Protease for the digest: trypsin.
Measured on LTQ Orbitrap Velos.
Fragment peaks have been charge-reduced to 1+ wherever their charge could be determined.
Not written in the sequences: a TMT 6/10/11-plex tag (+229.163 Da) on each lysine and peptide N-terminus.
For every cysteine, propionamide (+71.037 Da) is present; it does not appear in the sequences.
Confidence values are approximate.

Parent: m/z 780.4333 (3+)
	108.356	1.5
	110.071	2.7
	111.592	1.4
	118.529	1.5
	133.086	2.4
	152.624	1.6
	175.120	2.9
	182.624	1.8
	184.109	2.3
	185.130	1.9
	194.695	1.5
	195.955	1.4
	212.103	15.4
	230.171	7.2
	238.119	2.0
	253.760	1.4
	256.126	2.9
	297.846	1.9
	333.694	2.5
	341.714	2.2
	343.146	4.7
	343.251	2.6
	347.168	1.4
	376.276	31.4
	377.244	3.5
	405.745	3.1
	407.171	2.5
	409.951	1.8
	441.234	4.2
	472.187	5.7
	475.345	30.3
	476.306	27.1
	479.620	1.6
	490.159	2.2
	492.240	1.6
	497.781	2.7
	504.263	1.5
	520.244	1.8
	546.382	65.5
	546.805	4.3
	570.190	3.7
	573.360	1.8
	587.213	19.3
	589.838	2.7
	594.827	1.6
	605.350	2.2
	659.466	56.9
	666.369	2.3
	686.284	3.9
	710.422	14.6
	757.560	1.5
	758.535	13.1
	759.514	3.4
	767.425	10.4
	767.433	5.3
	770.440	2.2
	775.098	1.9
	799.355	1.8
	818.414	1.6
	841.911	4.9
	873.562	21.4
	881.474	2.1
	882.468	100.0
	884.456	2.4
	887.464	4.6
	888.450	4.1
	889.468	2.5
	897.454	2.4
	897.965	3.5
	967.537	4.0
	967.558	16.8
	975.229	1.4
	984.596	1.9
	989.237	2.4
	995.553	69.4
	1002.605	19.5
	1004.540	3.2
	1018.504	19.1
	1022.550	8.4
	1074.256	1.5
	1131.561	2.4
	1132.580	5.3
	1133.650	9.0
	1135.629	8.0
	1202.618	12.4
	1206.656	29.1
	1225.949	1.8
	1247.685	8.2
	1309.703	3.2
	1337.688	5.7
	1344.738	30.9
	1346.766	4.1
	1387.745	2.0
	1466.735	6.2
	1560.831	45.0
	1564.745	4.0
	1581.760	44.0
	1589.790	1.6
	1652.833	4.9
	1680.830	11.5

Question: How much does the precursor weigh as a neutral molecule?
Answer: Result 2338.278 Da; calc: (m/z − 1.00728) × 3.

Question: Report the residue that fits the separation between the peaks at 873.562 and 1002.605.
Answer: Difference 129.043, in line with glutamate (E) (residue mass 129.043).

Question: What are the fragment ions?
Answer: {"y(1) +K": 376.276, "y(2) +V": 475.345, "y(3) +A": 546.382, "y(4) +L": 659.466, "y(5) +V": 758.535, "y(6) +D": 873.562, "y(7) +E": 1002.605, "y(8) +M": 1133.650, "y(9) +N": 1247.685, "y(10) +P": 1344.738, "b(2) +FV": 476.306, "b(3) +P": 573.360, "b(4) +H": 710.422, "b(5) +G": 767.433, "b(6) +D": 882.468, "b(7) +I": 995.553, "b(8)++ +P": 546.805, "b(9) +N": 1206.656, "b(10) +M": 1337.688, "b(11) +E": 1466.735, "b(12) +D": 1581.760, "b(13) +V": 1680.830, "b(14)++ +L": 897.454, "y(7)-H2O": 984.596, "b(9)-H2O++": 594.827, "b(12)-NH3": 1564.745, "b(14)-H2O++": 888.450, "a(7)": 967.558, "a(10)": 1309.703, "a(13)": 1652.833, "internal PN-CO": 184.109, "internal LA": 185.130, "internal PN": 212.103, "internal PNM": 343.146, "internal PHGD": 407.171, "internal PNME": 472.187, "internal NMED": 490.159, "internal PNMED": 587.213, "internal PNMEDV": 686.284, "imm(H)": 110.071, "whole tag": 230.171}

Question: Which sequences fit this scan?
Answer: FVPHGDIPNMEDVLAVK - firm

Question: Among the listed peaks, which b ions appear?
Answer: b2, b3, b4, b5, b6, b7, b8, b9, b10, b11, b12, b13 and b14.